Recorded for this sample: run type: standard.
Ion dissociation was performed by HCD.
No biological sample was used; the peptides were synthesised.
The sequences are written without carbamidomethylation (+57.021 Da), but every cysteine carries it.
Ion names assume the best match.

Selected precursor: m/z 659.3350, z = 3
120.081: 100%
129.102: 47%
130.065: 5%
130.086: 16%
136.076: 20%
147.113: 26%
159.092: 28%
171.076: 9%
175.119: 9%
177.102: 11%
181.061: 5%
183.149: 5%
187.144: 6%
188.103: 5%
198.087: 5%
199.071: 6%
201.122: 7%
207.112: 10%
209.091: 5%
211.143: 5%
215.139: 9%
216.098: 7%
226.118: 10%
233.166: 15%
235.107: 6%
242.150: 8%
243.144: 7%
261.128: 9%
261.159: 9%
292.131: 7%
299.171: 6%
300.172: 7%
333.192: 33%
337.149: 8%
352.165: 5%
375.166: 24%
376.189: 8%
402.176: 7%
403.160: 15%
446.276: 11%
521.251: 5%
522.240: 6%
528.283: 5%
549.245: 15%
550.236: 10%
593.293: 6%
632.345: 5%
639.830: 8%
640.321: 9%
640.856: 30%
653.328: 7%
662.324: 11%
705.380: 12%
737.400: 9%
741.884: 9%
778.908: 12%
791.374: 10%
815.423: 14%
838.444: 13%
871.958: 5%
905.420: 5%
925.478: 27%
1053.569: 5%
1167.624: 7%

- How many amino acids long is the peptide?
  The peptide is 16 residues long.

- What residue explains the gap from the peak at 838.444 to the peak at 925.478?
  The interval measures 87.034 and matches serine (S), residue mass 87.032.

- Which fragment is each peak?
  147.113 y1, 333.192 y2, 446.276 y3, 737.400 y5, 838.444 y6, 925.478 y7, 1053.569 y8, 1167.624 y9, 705.380 y11²⁺, 778.908 y12²⁺, 216.098 b2, 129.102 y1-H2O, 130.086 y1-NH3, 639.830 y10-H2O²⁺, 640.321 y10-NH3²⁺, 198.087 b2-H2O, 199.071 b2-NH3, 402.176 b4-H2O, 403.160 b4-NH3, 549.245 b5-H2O, 662.324 b6-H2O, 791.374 b7-H2O, 905.420 b8-H2O, 188.103 a2, 653.328 p-H2O³⁺, 233.166 internal FL-CO, 242.150 internal QL, 243.144 internal NK, 261.159 internal FL, 292.131 internal YQ, 300.172 internal LW, 352.165 internal GFF, 120.081 imm F, 136.076 imm Y, 159.092 imm W

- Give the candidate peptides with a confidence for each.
  QSGFFLENKSTYQLWK
Assignment confidence: firm, 99%

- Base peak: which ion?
  m/z 120.081: imm F, the immonium ion of phenylalanine.

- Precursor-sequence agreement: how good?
  Theory gives m/z 659.3353; the error is then -0.4 ppm.